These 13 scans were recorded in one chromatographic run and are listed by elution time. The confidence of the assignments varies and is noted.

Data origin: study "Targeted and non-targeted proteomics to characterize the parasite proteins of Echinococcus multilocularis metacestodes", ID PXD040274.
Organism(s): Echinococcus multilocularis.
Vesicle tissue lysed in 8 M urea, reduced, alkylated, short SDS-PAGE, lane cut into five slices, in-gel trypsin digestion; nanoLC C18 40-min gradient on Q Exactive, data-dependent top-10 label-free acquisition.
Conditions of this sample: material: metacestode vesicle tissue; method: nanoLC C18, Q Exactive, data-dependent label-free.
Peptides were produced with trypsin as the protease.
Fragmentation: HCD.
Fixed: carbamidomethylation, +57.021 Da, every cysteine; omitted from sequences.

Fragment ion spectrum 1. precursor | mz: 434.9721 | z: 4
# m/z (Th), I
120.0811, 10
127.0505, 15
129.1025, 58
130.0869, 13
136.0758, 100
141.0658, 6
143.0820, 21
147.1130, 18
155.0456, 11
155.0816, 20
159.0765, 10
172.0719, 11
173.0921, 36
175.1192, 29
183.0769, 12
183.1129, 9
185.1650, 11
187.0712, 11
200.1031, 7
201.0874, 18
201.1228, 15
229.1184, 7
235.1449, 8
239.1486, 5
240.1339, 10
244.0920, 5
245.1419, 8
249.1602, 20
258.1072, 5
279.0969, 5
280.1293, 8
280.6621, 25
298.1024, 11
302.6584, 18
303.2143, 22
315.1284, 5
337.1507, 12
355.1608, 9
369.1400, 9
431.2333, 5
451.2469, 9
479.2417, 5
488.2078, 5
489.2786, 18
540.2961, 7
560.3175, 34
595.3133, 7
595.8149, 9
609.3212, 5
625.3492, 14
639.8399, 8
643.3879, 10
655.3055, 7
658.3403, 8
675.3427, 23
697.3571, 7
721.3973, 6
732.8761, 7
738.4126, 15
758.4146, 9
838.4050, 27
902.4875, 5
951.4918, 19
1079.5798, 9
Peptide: AAEADAQKLYDAGEKR with an M+1 precursor - very strong
Identified fragments: y1+ (175.12) | y2+ (303.21) | y4+ (489.28) | y4++ (245.14) | y5+ (560.32) | y5++ (280.66) | y6+ (675.34) | y7+ (838.41) | y8+ (951.49) | y9+ (1079.58) | y9++ (540.30) | y11++ (639.84) | y12++ (697.36) | y13++ (732.88) | b2+ (143.08) | y10-NH3++ (595.81) | AD-CO internal (159.08) | AE-CO internal (173.09) | AE-H2O internal (183.08) | AD internal (187.07) | AQ internal (200.10) | AE internal (201.09) | DAG internal (244.09) | ADA internal (258.11) | YD internal (279.10) | DAQ internal (315.13) | Y immonium (136.08)

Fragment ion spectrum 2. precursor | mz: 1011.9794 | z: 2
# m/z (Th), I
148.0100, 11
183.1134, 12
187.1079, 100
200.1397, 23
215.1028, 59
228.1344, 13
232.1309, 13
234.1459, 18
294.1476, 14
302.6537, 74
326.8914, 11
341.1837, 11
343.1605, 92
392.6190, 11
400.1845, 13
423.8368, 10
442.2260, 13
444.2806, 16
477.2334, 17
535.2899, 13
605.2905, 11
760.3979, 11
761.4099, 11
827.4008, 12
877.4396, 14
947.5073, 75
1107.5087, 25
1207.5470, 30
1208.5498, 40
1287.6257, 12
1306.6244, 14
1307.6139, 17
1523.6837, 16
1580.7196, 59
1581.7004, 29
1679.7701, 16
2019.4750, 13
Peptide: DVQVGDTVTCGECRPLSK with an M+2 precursor - strong
Identified fragments: y2+ (234.15) | y4+ (444.28) | y10+ (1207.55) | y11+ (1306.62) | b2+ (215.10) | b3+ (343.16) | b4+ (442.23) | a2+ (187.11) | QVGD internal (400.18) | y10+ isotope (1208.55)

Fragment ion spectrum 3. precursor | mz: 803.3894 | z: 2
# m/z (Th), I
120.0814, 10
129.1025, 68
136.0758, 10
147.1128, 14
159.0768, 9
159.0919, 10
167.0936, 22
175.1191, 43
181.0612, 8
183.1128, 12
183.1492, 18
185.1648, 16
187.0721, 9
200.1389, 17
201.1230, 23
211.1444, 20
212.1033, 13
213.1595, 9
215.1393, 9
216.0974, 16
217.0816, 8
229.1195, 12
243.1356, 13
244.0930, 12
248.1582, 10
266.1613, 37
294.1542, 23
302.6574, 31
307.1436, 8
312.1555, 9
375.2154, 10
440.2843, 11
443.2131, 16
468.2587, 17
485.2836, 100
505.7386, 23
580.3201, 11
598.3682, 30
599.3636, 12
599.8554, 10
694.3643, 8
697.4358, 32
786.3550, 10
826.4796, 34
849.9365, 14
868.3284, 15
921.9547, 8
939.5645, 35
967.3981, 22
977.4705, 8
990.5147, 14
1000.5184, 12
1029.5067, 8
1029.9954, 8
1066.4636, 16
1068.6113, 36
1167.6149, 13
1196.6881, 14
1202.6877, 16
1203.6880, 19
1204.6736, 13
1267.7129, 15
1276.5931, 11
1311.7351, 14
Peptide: EVTPLVVDNGSGMCK - strong
Identified fragments: y1+ (147.11) | y2+ (307.14) | y8+ (868.33) | y9+ (967.40) | y10+ (1066.46) | y12+ (1276.59) | b2+ (229.12) | y1-H2O+ (129.10) | b3-H2O+ (312.16) | a2+ (201.12)

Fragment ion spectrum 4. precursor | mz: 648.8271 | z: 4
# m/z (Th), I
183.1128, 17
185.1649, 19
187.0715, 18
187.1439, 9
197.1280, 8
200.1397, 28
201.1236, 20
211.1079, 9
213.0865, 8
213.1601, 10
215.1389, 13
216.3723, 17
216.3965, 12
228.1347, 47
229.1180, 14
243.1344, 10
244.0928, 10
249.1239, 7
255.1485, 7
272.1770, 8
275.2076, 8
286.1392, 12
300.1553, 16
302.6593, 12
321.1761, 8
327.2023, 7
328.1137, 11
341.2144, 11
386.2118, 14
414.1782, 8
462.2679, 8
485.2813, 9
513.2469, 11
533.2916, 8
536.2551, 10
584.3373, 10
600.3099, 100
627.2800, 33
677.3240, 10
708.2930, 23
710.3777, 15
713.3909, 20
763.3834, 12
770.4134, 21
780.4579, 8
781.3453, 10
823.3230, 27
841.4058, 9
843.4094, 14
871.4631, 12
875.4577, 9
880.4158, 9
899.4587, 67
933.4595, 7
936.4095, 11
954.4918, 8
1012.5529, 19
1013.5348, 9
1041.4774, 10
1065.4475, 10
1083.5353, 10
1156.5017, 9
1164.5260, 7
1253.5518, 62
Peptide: RASAVDIGELVQVPDDYTEEEKK with an M+1 precursor - very strong
Identified fragments: y2+ (275.21) | y4+ (533.29) | y6+ (763.38) | y8+ (1041.48) | y9+ (1156.50) | y10+ (1253.55) | y10++ (627.28) | b4+ (386.21) | b5+ (485.28) | b6+ (600.31) | b7+ (713.39) | b8+ (770.41) | b9+ (899.46) | b10+ (1012.55) | a9+ (871.46) | AVD internal (286.14) | IGE internal (300.16) | VQV internal (327.20) | PDD internal (328.11)

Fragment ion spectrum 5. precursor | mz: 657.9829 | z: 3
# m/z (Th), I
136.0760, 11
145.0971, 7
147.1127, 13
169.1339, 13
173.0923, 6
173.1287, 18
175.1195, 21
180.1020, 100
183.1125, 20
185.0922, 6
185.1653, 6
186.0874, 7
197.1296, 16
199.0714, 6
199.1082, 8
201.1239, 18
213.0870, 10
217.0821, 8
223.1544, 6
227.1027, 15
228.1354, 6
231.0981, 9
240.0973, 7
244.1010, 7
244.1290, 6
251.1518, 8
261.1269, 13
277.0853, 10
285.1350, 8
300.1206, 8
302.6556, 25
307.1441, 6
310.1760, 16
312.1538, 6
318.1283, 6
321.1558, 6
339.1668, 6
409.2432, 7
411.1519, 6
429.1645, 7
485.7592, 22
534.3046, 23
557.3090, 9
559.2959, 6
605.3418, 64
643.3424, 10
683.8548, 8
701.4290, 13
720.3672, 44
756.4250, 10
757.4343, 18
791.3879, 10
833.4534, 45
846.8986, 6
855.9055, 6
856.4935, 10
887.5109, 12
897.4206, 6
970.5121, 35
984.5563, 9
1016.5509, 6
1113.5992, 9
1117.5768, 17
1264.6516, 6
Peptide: IM[+15.9949]ESETFFHLDAPVYR with an M+1 precursor - very strong
Identified fragments: y1+ (175.12) | y4+ (534.30) | y5+ (605.34) | y6+ (720.37) | y7+ (833.45) | y8+ (970.51) | y8++ (485.76) | y9+ (1117.58) | y9++ (559.30) | y10+ (1264.65) | y13++ (791.39) | y14++ (855.91) | b2+ (261.13) | y2-NH3+ (321.16) | y14-H2O++ (846.90) | b2-CH4SO+ (197.13) | SET-H2O internal (300.12) | SET internal (318.13) | Y immonium (136.08)

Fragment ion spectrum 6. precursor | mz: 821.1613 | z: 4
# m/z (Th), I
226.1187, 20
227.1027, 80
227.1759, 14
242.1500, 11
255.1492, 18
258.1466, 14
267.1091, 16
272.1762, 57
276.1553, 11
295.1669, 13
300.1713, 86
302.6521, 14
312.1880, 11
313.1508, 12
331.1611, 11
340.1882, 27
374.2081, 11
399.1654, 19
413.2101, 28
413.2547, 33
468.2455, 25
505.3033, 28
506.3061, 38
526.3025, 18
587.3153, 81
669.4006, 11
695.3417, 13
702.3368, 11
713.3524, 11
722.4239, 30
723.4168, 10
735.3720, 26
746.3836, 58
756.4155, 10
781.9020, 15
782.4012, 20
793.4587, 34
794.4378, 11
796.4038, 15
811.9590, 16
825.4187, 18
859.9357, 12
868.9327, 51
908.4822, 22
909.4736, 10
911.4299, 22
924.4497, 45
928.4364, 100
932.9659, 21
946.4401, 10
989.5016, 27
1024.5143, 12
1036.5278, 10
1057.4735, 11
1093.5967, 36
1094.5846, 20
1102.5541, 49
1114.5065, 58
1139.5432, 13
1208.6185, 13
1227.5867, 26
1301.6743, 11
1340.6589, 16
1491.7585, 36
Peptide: GSVSLNSMSTLPEIQSSAPWDGKDAPVIHEK with an M+1 precursor - very strong
Identified fragments: y2+ (276.16) | y3+ (413.21) | y4+ (526.30) | y6+ (722.42) | y7+ (793.46) | y8+ (908.48) | y10+ (1093.60) | y11+ (1208.62) | y13+ (1491.76) | y13++ (746.38) | y14++ (781.90) | y15++ (825.42) | y16++ (868.93) | y17++ (932.97) | y18++ (989.50) | y20++ (1102.55) | y20+++ (735.37) | b4+ (331.16) | y2-H2O+ (258.15) | y16-H2O++ (859.94) | y17-NH3++ (924.45) | b3-H2O+ (226.12) | b4-H2O+ (313.15) | LPE internal (340.19) | PWD internal (399.17) | PEIQ internal (468.25) | y14++ isotope (782.40)

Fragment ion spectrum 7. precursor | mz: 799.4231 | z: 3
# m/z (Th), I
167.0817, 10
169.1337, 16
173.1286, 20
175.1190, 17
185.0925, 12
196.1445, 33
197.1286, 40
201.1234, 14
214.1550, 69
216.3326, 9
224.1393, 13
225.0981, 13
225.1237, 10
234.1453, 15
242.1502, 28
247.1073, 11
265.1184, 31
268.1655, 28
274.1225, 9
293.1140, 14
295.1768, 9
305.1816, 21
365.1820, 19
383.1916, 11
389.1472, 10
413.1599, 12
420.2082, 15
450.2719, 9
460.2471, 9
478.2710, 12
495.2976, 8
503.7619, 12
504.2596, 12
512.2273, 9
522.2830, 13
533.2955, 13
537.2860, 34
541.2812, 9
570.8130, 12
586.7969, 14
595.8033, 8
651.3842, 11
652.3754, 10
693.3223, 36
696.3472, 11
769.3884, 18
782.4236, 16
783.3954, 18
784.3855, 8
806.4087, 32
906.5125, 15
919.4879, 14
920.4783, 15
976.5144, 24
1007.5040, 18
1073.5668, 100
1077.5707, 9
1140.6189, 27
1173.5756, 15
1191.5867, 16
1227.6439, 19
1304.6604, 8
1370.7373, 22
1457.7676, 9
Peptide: QIASLVGMHSPSIPGILCLDASK with an M+2 precursor - very strong
Identified fragments: y2+ (234.15) | y3+ (305.18) | y4+ (420.21) | y5+ (533.30) | y6+ (693.32) | y7+ (806.41) | y8+ (919.49) | y8++ (460.25) | y9+ (976.51) | y10+ (1073.57) | y10++ (537.29) | y13+ (1370.74) | y14+ (1457.77) | b2+ (242.15) | b2-H2O+ (224.14) | b2-NH3+ (225.12) | b3-H2O+ (295.18) | b4-NH3+ (383.19) | b5-H2O+ (495.30) | b7-H2O+ (651.38) | b8-H2O+ (782.42) | b10-NH3+ (1007.50) | b10-H2O++ (503.76) | b12-NH3+ (1191.59) | b12-H2O++ (595.80) | b13-NH3+ (1304.66) | a2+ (214.16) | SP-H2O internal (167.08) | SL-CO internal (173.13) | SP internal (185.09) | SL internal (201.12) | HS internal (225.10) | IPG internal (268.17) | LC internal (274.12) | CLD internal (389.15) | GMHS internal (413.16) | PGILC internal (541.28) | b10-H2O++ isotope (504.26)

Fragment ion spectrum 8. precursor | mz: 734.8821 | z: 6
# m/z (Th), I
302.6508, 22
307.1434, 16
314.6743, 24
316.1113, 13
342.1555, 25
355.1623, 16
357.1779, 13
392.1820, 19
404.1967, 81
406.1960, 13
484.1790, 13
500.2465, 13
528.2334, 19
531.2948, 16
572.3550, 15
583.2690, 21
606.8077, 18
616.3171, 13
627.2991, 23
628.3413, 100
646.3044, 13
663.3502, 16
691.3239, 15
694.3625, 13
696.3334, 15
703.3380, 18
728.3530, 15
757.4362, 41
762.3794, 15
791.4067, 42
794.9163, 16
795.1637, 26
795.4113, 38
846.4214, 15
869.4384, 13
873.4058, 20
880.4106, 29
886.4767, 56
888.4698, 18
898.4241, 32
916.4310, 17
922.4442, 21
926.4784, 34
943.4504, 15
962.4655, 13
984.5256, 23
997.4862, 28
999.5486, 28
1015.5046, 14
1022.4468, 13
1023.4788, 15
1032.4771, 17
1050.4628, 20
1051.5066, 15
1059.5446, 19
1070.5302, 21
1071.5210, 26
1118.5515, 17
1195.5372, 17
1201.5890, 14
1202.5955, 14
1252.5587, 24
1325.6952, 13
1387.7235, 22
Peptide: GFHWVTTSVPLPEGAIDIHELHLPMHVGLVETGKGEIPCK with an M+3 precursor - strong
Identified fragments: y2+ (307.14) | y3+ (404.20) | y6+ (703.34) | y8+ (888.47) | y10+ (1118.55) | y13+ (1387.72) | y13++ (694.36) | y17++ (926.48) | y29+++ (1059.54) | b3+ (342.16) | b4+ (528.23) | b5+ (627.30) | b6+ (728.35) | b8+ (916.43) | b9+ (1015.50) | y4-NH3+ (500.25) | y16-NH3++ (869.44) | b7-H2O++ (406.20) | b8-H2O+ (898.42) | b9-H2O+ (997.49) | PEGA internal (355.16) | GAID internal (357.18) | PEGAID internal (583.27)

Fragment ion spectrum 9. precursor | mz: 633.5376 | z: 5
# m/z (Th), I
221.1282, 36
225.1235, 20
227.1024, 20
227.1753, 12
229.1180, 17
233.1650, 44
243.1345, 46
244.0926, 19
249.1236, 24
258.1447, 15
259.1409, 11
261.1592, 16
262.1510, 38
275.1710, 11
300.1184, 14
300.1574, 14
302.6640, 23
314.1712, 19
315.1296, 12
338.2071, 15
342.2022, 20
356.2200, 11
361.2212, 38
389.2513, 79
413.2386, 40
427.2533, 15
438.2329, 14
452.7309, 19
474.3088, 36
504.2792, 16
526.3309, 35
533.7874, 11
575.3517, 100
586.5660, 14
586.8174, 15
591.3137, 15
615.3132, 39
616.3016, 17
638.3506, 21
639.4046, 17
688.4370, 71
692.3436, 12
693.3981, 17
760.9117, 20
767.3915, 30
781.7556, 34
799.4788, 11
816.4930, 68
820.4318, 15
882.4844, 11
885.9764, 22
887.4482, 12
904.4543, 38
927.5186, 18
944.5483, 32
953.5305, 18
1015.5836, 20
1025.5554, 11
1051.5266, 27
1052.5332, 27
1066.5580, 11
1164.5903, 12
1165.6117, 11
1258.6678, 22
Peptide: ELLFTTDPEFAKHISGVILFHETVYQK with an M+1 precursor - very strong
Identified fragments: y2+ (275.17) | y3+ (438.23) | y5+ (638.35) | y6+ (767.39) | y7+ (904.45) | y7++ (452.73) | y8+ (1051.53) | y9+ (1164.59) | y13++ (760.91) | y15++ (885.98) | y20+++ (781.76) | y23+++ (887.45) | b2+ (243.13) | b3+ (356.22) | y2-NH3+ (258.14) | b2-H2O+ (225.12) | b3-H2O+ (338.21) | y8+ isotope (1052.53)

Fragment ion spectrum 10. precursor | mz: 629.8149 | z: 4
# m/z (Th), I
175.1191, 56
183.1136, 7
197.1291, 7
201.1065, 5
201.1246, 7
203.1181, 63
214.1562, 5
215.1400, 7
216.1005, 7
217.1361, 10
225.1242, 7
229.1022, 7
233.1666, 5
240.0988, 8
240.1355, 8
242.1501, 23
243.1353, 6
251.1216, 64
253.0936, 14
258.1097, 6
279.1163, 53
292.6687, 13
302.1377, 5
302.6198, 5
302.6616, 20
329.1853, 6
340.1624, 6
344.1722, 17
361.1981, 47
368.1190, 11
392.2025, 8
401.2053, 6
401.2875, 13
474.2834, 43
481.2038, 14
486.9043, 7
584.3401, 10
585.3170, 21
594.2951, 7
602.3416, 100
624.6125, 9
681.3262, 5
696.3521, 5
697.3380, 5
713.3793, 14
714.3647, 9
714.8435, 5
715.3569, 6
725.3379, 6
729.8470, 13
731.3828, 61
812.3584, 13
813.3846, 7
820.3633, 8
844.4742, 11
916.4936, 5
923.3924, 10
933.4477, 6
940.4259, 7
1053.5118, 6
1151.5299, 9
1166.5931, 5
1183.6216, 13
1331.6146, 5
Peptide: FMIQSMILDHDPAGNLEQIWR with an M+2 precursor - very strong
Identified fragments: y1+ (175.12) | y2+ (361.20) | y3+ (474.28) | y4+ (602.34) | y5+ (731.38) | y6+ (844.47) | y10+ (1183.62) | b2+ (279.12) | b3+ (392.20) | b11+ (1331.61) | b12++ (714.84) | y2-NH3+ (344.17) | y4-NH3+ (585.32) | y5-H2O+ (713.38) | y5-NH3+ (714.36) | y10-NH3+ (1166.59) | y18-NH3++ (1053.51) | a2+ (251.12) | IQ-CO internal (214.16) | LE-CO internal (215.14) | LE-H2O internal (225.12) | EQ-H2O internal (240.10) | IQ internal (242.15) | LE internal (243.14) | DH internal (253.09) | EQ internal (258.11) | IQS internal (329.19) | PAGN internal (340.16) | DHD internal (368.12) | LDHD internal (481.20)

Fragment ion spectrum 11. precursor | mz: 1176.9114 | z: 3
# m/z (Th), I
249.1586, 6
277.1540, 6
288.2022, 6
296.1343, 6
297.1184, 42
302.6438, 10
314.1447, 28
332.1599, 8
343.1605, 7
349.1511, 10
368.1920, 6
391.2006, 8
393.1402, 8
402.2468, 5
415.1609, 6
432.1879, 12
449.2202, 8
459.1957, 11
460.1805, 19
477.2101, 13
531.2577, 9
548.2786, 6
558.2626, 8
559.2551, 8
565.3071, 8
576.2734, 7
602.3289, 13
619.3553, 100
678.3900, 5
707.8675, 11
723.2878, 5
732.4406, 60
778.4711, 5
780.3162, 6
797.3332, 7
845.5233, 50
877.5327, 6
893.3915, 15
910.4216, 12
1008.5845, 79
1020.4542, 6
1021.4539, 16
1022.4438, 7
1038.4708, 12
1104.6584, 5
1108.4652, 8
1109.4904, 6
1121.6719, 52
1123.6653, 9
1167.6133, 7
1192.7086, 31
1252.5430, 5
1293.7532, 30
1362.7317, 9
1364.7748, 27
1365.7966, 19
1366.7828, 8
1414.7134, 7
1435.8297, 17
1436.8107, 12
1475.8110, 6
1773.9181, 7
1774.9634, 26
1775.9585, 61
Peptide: QIGHSGCGLQSGSSTELN[+0.9840]DYAATALYILPAYLR with an M+1 precursor - moderate; alternatively QIGHSGCGLQSGSSTELNDYAATALYILPAYLR with an M+2 precursor - very weak
A deamidated peptide is hard to tell from a heavier isotope of the unmodified one.
Identified fragments under the best match: y2+ (288.20) | y5+ (619.36) | y6+ (732.44) | y7+ (845.52) | y8+ (1008.58) | y9+ (1121.67) | y10+ (1192.71) | y11+ (1293.75) | y13+ (1435.83) | b8+ (797.33) | b9+ (910.42) | b10+ (1038.47) | y5-NH3+ (602.33) | b7-NH3+ (723.29) | b8-NH3+ (780.32) | b9-NH3+ (893.39) | b10-NH3+ (1021.45) | b13-NH3+ (1252.54) | LY-CO internal (249.16) | LY internal (277.15) | PAY internal (332.16)

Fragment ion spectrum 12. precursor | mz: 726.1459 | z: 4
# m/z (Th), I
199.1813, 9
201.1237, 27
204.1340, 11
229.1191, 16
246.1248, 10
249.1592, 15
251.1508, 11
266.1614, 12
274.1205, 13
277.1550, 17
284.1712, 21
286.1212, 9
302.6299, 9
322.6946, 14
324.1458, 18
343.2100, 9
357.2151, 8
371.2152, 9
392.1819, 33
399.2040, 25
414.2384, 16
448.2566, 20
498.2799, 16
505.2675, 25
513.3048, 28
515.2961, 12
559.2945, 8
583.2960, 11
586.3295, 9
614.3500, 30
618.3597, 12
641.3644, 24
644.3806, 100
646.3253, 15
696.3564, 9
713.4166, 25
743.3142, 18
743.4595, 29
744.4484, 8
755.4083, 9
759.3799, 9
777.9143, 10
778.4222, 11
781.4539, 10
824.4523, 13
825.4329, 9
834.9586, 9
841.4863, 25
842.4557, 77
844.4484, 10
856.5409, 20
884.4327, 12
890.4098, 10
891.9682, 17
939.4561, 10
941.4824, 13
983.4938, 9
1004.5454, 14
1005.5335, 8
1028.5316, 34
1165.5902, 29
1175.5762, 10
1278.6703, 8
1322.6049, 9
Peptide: SIKDLGVQYLDLYLIHWPVSFQHK with an M+2 precursor - very strong
Identified fragments: y2+ (284.17) | y4+ (559.29) | y5+ (646.33) | y7+ (842.46) | y8+ (1028.53) | y9+ (1165.59) | y9++ (583.30) | y10+ (1278.67) | y12++ (777.91) | y14++ (891.97) | b2+ (201.12) | b6+ (614.35) | b7+ (713.42) | b7++ (357.22) | b8+ (841.49) | b9+ (1004.55) | y2-H2O+ (266.16) | y7-NH3+ (825.43) | b8-NH3+ (824.45) | YLD internal (392.18) | YLDL internal (505.27) | y12++ isotope (778.42)

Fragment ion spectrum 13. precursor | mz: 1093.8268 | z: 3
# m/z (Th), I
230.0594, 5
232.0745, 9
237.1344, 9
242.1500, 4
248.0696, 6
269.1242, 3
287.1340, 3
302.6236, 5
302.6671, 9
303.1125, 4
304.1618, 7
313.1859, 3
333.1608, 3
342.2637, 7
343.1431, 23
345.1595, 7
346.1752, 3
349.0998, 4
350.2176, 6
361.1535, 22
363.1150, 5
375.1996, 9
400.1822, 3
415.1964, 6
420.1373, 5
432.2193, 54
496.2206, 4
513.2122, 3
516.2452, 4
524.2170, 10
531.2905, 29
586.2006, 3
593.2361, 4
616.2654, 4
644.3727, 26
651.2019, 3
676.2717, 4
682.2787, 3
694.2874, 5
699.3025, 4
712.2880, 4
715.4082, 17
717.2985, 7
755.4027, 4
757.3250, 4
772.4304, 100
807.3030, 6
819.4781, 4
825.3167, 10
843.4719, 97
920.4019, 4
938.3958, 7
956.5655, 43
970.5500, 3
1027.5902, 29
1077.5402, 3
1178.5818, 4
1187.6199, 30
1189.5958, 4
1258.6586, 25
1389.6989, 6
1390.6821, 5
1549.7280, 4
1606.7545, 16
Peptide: CSIYSTMIGNDTDTIGCMACAIAGALVGAER with an M+1 precursor - strong
Identified fragments: y2+ (304.16) | y3+ (375.20) | y4+ (432.22) | y5+ (531.29) | y6+ (644.37) | y7+ (715.41) | y8+ (772.43) | y9+ (843.47) | y11+ (1027.59) | y12+ (1187.62) | y13+ (1258.66) | y14+ (1389.70) | y15+ (1549.73) | y16+ (1606.75) | b2+ (248.07) | b3+ (361.15) | b4+ (524.22) | y2-NH3+ (287.13) | y4-NH3+ (415.20) | y8-NH3+ (755.40) | b2-H2O+ (230.06) | b3-H2O+ (343.14) | b5-H2O+ (593.24) | b6-H2O+ (694.29) | a3+ (333.16) | a4+ (496.22) | AC internal (232.07) | IAG internal (242.15) | ACA internal (303.11) | AIAG internal (313.19) | CAI internal (345.16) | GCM internal (349.10) | CMA internal (363.12) | IGND internal (400.18) | GCMA internal (420.14)